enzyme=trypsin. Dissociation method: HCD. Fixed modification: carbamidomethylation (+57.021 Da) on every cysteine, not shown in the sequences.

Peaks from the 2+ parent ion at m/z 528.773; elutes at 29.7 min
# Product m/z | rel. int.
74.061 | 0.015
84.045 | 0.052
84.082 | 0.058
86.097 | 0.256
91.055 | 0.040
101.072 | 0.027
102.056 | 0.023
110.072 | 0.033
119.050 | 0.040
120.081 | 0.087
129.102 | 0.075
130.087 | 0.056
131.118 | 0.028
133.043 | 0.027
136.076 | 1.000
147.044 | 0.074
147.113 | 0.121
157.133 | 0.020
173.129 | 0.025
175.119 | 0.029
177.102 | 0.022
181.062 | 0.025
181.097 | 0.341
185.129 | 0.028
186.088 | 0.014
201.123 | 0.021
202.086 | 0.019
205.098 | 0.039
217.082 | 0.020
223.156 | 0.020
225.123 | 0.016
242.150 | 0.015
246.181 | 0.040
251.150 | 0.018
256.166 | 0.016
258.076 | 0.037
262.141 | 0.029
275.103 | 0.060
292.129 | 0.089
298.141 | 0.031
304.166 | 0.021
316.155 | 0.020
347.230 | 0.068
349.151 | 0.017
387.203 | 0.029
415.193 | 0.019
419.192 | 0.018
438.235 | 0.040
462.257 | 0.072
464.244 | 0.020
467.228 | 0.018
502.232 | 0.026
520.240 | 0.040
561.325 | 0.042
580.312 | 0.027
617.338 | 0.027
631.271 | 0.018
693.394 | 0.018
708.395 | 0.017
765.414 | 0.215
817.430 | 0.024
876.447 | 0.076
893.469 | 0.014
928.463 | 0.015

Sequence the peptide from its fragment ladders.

Given a precursor m/z of 528.773 and a charge of 2+, the neutral mass equals 1055.531 Da.

y ladder, read from the C-terminal end, beginning with water plus a proton (19.018):
y1 147.113: +128.095 = K
y2 246.181: +99.068 = V
y3 347.230: +101.049 = T
y4 462.257: +115.027 = D
y5 561.325: +99.068 = V
y6 708.395: +147.070 = F
y7 765.414: +57.019 = G
y8 893.469: +128.055 = Q
From: last y ion; to: whole peptide (MH+); difference: 163.07 = Y

b ions read from the N-terminal end; the starting point is a proton (1.007):
b2 292.129: +291.122 = perhaps Q + Y (order unknown)
b3 349.151: +57.022 = G

The match is YQGFVDTVK (calculated mass 1055.529 Da).

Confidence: 0.99
Annotation: 74.061 T immonium; 84.045 Q-NH3 immonium; 84.082 K-NH3 immonium; 101.072 Q immonium; 120.081 F immonium; 129.102 y1-H2O; 130.087 y1-NH3; 136.076 Y immonium; 147.113 y1; 173.129 internal TV-CO; 177.102 internal GF-CO; 186.088 internal QG; 201.123 internal TV; 205.098 internal GF; 217.082 internal DT; 246.181 y2; 275.103 b2-NH3; 292.129 b2; 304.166 internal GFV; 347.230 y3; 349.151 b3; 419.192 internal GFVD; 438.235 y8-H2O(2+); 462.257 y4; 561.325 y5; 708.395 y6; 765.414 y7; 876.447 y8-NH3; 893.469 y8